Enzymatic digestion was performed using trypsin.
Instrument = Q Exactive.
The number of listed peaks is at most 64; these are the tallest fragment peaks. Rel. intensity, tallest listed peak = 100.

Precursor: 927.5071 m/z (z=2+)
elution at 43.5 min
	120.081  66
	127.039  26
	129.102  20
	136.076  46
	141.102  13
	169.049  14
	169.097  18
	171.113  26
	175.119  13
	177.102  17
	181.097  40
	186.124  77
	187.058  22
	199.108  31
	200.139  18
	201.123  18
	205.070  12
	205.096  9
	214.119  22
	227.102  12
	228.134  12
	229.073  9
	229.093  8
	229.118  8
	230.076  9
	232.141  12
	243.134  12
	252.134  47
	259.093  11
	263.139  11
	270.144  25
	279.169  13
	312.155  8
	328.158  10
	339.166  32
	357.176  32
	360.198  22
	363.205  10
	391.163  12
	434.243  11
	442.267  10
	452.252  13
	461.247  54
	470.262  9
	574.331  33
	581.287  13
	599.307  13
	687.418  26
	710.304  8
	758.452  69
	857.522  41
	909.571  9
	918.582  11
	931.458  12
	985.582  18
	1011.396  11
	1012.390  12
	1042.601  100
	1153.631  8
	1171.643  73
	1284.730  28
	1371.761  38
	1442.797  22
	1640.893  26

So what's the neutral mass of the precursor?
First m/z − 1.00728, then × 2: 1853.000 Da.

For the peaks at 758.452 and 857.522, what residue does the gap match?
The residue matching the gap of 99.070 is valine (V), residue mass 99.068.

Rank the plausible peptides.
NVPTASLEGQVALITGAGR (confidence 99%)

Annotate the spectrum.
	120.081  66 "n/a"
	127.039  26 "n/a"
	129.102  20 "n/a"
	136.076  46 "n/a"
	141.102  13 "n/a"
	169.049  14 "n/a"
	169.097  18 "n/a"
	171.113  26 "VA internal"
	175.119  13 "y1"
	177.102  17 "n/a"
	181.097  40 "PT-H2O internal"
	186.124  77 "a2"
	187.058  22 "n/a"
	199.108  31 "PT internal"
	200.139  18 "QV-CO internal"
	201.123  18 "SL internal"
	205.070  12 "n/a"
	205.096  9 "n/a"
	214.119  22 "b2"
	227.102  12 "n/a"
	228.134  12 "QV internal"
	229.073  9 "n/a"
	229.093  8 "n/a"
	229.118  8 "n/a"
	230.076  9 "n/a"
	232.141  12 "y2"
	243.134  12 "LE internal"
	252.134  47 "PTA-H2O internal"
	259.093  11 "n/a"
	263.139  11 "n/a"
	270.144  25 "PTA internal"
	279.169  13 "n/a"
	312.155  8 "n/a"
	328.158  10 "n/a"
	339.166  32 "n/a"
	357.176  32 "PTAS internal"
	360.198  22 "y4"
	363.205  10 "n/a"
	391.163  12 "n/a"
	434.243  11 "n/a"
	442.267  10 "n/a"
	452.252  13 "n/a"
	461.247  54 "y5"
	470.262  9 "PTASL internal"
	574.331  33 "y6"
	581.287  13 "n/a"
	599.307  13 "PTASLE internal"
	687.418  26 "y7"
	710.304  8 "n/a"
	758.452  69 "y8"
	857.522  41 "y9"
	909.571  9 "n/a"
	918.582  11 "n/a"
	931.458  12 "n/a"
	985.582  18 "y10"
	1011.396  11 "n/a"
	1012.390  12 "n/a"
	1042.601  100 "y11"
	1153.631  8 "y12-H2O"
	1171.643  73 "y12"
	1284.730  28 "y13"
	1371.761  38 "y14"
	1442.797  22 "y15"
	1640.893  26 "y17"

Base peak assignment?
Ion: y11. m/z: 1042.601. Corresponds to the last 11 residues (GQVALITGAGR), charge 1+.

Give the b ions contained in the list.
b2.

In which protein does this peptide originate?
NAD(P)-binding protein (AA0117_g7336, A0A177DDN8, Alternaria alternata), residues 4 to 22.

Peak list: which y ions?
y1, y2, y4, y5, y6, y7, y8, y9, y10, y11, y12, y13, y14, y15 and y17.